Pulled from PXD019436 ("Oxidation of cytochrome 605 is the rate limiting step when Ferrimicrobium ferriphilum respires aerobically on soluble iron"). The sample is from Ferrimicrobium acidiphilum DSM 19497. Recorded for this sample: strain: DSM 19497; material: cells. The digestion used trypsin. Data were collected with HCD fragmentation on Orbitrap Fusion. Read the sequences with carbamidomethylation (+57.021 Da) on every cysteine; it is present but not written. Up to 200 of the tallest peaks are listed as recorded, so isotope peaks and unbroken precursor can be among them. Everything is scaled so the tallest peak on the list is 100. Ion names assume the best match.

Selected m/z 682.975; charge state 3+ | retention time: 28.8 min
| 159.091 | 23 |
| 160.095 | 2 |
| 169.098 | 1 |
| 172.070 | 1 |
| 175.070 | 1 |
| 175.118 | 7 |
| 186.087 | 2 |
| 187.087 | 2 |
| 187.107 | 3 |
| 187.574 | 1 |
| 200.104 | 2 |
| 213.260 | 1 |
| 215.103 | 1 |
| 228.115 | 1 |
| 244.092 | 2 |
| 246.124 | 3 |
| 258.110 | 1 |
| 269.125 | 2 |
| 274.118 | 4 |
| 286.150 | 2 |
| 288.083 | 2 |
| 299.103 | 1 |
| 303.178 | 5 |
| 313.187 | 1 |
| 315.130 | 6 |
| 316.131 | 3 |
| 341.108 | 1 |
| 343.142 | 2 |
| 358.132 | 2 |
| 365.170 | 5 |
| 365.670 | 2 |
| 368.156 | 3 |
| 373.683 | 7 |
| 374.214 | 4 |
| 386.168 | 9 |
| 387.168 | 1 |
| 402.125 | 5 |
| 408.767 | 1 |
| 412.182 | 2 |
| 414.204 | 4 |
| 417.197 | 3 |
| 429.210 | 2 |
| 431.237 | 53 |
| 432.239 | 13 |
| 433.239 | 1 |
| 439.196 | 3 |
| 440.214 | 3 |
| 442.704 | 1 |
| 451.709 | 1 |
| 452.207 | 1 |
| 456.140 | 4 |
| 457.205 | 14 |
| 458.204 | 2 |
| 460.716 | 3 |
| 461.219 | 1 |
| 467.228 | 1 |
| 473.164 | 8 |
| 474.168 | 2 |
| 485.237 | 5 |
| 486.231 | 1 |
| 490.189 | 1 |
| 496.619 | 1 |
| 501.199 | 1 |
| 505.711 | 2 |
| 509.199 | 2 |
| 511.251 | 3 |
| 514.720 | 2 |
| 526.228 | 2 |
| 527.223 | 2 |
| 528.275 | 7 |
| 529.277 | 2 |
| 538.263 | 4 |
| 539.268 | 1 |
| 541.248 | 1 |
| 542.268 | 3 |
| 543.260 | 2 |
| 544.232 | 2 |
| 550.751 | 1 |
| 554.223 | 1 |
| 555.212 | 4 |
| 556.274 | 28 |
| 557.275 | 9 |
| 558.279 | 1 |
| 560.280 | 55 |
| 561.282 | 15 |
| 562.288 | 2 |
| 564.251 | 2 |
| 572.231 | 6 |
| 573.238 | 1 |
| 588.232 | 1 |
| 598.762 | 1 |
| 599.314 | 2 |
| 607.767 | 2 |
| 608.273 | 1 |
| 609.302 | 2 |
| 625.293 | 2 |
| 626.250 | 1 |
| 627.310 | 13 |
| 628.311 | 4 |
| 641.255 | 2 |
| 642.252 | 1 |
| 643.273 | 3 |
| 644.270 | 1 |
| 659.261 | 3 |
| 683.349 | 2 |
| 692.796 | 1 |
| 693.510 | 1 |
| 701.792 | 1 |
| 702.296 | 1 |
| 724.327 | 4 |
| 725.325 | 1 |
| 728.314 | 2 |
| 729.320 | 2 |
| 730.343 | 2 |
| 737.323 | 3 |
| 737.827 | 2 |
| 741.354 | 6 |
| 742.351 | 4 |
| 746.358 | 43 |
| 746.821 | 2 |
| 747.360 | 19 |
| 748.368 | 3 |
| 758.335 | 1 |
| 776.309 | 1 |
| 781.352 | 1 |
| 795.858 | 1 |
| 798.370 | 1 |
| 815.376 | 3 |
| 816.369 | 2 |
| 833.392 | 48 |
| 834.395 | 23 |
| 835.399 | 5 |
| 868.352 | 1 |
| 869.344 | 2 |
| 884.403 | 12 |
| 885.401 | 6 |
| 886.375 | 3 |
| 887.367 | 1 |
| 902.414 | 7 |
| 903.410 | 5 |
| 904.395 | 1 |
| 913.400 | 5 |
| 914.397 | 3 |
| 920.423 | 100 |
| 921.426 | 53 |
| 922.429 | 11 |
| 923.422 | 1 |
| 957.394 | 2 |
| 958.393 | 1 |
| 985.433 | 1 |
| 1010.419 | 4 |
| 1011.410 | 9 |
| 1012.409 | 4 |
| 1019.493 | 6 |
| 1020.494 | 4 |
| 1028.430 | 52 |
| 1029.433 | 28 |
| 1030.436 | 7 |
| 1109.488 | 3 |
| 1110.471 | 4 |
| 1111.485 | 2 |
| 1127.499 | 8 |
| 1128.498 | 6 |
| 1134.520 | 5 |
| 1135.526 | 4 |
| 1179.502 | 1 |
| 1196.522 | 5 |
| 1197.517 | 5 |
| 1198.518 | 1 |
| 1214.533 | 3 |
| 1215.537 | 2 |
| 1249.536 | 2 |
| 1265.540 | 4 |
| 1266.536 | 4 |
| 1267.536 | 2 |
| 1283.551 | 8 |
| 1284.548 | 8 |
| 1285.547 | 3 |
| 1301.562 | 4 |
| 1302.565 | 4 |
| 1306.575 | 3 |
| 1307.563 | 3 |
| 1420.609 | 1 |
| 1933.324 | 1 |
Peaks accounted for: {"159.091": "immonium W", "160.095": "immonium W M+1", "169.098": "VS-18 internal", "172.070": "NG internal", "175.070": "SS internal", "175.118": "y1", "186.087": "AN internal", "187.107": "VS internal", "200.104": "b3", "215.103": "DV internal", "244.092": "GGE internal", "246.124": "SW-28 internal", "258.110": "GEA internal", "274.118": "SW internal", "286.150": "y2-17", "288.083": "GDD internal", "303.178": "y2", "315.130": "AGGE internal", "316.131": "WE internal", "365.170": "y6-17^2", "365.670": "y6-17^2 M+1", "368.156": "b5-18", "373.683": "y6^2", "374.214": "y3", "386.168": "b5", "387.168": "b5 M+1", "402.125": "NGDD internal", "417.197": "y7^2", "429.210": "a6", "431.237": "y4", "432.239": "y4 M+1", "433.239": "y4 M+2", "439.196": "b6-18", "451.709": "y8-18^2", "452.207": "y8-18^2 M+1", "457.205": "b6", "458.204": "b6 M+1", "460.716": "y8^2", "461.219": "y8^2 M+1", "528.275": "a7", "529.277": "a7 M+1", "538.263": "b7-18", "539.268": "b7-18 M+1", "542.268": "y5-18", "556.274": "b7", "557.275": "b7 M+1", "558.279": "b7 M+2", "560.280": "y5", "561.282": "y5 M+1", "562.288": "y5 M+2", "599.314": "a8", "609.302": "b8-18", "627.310": "b8", "628.311": "b8 M+1", "724.327": "b9-17", "725.325": "b9-17 M+1", "737.323": "y14-18^2", "737.827": "y14-18^2 M+1", "741.354": "b9", "742.351": "b9 M+1", "746.358": "y6", "747.360": "y6 M+1", "748.368": "y6 M+2", "781.352": "b10-17", "795.858": "y15^2", "798.370": "b10", "815.376": "y7-18", "816.369": "y7-17", "833.392": "y7", "834.395": "y7 M+1", "835.399": "y7 M+2", "902.414": "y8-18", "903.410": "y8-18 M+1", "913.400": "b11", "914.397": "b11 M+1", "920.423": "y8", "921.426": "y8 M+1", "922.429": "y8 M+2", "1010.419": "b12-18", "1011.410": "b12-17", "1012.409": "b12-17 M+1", "1019.493": "y9", "1020.494": "y9 M+1", "1028.430": "b12", "1029.433": "b12 M+1", "1030.436": "b12 M+2", "1109.488": "b13-18", "1110.471": "b13-17", "1127.499": "b13", "1128.498": "b13 M+1", "1134.520": "y10", "1135.526": "y10 M+1", "1196.522": "b14-18", "1197.517": "b14-18 M+1", "1198.518": "b14-18 M+2", "1214.533": "b14", "1215.537": "b14 M+1", "1249.536": "y11", "1283.551": "b15-18", "1284.548": "b15-18 M+1", "1285.547": "b15-18 M+2", "1301.562": "b15", "1302.565": "b15 M+1", "1306.575": "y12", "1420.609": "y13"}
Likeliest peptide: AAGGEAVANGDDVSSWEGAQR
Confidence: 99%
PTMs: none
Formula: C83H127N27O34
Calculated monoisotopic mass: 2045.9039 Da
Share of listed intensity explained: 84%
Cleavages seen: 17 of 20
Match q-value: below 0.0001
Species: Ferrimicrobium acidiphilum
Neutral mass: 2045.903 Da
Residues the ladder does not order: A1-G3, G4-E5